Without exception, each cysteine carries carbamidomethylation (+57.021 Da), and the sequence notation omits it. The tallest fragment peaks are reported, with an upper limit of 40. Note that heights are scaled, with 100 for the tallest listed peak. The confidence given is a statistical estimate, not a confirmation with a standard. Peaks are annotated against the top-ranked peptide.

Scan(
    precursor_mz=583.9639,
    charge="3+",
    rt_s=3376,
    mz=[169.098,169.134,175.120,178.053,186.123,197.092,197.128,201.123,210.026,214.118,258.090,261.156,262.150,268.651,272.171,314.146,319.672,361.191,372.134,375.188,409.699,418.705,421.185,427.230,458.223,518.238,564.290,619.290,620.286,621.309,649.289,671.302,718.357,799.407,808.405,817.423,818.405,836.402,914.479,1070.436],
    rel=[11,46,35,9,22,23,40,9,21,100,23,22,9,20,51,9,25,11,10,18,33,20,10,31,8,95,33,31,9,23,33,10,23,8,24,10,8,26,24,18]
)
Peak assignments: int(PV-CO) (169.134) | int(PV) (197.128) | int(VT) (201.123) | b3++ (214.118) | int(PC) (258.090) | y2+ (261.156) | b2+ (314.146) | int(PCN) (372.134) | b6++ (375.188) | b7-H2O++ (409.699) | b7++ (418.705) | y3+ (421.185) | b3+ (427.230) | b8-H2O++ (458.223) | y4+ (518.238) | b4+ (564.290) | y5+ (619.290) | b5+ (621.309) | y6+ (718.357) | y7-H2O+ (799.407) | a7+ (808.405) | y7+ (817.423) | b7+ (836.402) | y8+ (914.479)
Best match: [+27.9949]-RELHGQSPVVTPCNK (strong)
Calculated mass: 1748.8628 Da
Cleavages seen: 12 of 14
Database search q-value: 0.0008
Species: Mus musculus
Precursor neutral mass: 1748.870 Da
Order not fixed by the main ion series: R1-E2, N14-K15

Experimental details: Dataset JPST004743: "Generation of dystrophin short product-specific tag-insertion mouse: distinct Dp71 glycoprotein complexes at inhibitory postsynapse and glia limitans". Source species: Mus musculus. Proteins were digested with trypsin. Acquisition: HCD on Q Exactive.